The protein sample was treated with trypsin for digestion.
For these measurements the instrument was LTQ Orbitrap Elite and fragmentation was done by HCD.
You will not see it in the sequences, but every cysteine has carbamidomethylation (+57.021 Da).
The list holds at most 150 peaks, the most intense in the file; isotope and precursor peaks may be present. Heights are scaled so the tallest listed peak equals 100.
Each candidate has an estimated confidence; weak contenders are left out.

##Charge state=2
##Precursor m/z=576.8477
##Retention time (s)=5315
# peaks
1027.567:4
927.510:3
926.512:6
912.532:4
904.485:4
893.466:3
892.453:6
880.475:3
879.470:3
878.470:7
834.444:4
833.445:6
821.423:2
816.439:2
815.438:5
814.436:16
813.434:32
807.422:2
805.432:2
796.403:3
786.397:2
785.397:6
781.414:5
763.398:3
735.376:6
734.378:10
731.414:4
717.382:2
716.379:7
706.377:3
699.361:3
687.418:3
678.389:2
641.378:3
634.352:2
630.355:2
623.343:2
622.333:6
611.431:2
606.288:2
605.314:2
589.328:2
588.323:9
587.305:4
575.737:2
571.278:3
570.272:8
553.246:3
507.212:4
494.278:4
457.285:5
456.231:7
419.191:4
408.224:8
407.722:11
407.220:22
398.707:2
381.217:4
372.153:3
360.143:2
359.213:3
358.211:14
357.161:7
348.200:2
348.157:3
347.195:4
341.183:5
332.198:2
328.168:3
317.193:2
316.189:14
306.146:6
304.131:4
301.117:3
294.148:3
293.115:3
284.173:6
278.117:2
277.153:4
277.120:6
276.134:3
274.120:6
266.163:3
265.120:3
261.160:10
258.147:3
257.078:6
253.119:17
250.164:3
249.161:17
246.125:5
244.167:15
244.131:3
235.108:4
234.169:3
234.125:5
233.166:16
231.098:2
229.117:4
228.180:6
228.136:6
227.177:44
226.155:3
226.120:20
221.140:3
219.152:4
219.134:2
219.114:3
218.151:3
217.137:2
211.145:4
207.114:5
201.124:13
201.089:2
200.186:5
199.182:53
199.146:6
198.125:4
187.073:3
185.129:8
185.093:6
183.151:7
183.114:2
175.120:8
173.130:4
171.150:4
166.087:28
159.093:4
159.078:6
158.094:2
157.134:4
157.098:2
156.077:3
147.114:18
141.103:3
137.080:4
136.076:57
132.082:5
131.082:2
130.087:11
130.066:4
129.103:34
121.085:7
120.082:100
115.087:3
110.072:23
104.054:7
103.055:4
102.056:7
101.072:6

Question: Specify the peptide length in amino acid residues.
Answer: Residue count: 10.

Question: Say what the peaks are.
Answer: [(147.114, "y1"), (244.167, "y2"), (358.211, "y3"), (457.285, "y4"), (588.323, "y5"), (716.379, "y6"), (813.434, "y7"), (407.220, "y7 2+"), (926.512, "y8"), (227.177, "b2"), (129.103, "y1-H2O"), (130.087, "y1-NH3"), (226.155, "y2-H2O"), (341.183, "y3-NH3"), (796.403, "y7-NH3"), (398.707, "y7-NH3 2+"), (199.182, "a2"), (357.161, "internal-PQM"), (456.231, "internal-PQMV"), (570.272, "internal-PQMVN"), (101.072, "immonium Q"), (104.054, "immonium M"), (200.186, "a2 13C"), (228.180, "b2 13C"), (359.213, "y3 13C"), (407.722, "y7 2+ 13C"), (408.224, "y7 2+ 13C2"), (571.278, "internal-PQMVN 13C"), (589.328, "y5 13C"), (717.382, "y6 13C"), (814.436, "y7 13C"), (815.438, "y7 13C2"), (816.439, "y7 13C3"), (927.510, "y8 13C")]

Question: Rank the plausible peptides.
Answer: LIIPQMVNPK
Certainty: 99%
Other candidates: none

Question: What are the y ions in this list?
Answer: y1, y2, y3, y4, y5, y6, y7 and y8.

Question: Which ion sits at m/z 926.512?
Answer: m/z 926.512 = y8; the last 8 residues (IPQMVNPK), charge 1+.

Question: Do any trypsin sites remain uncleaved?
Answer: Zero.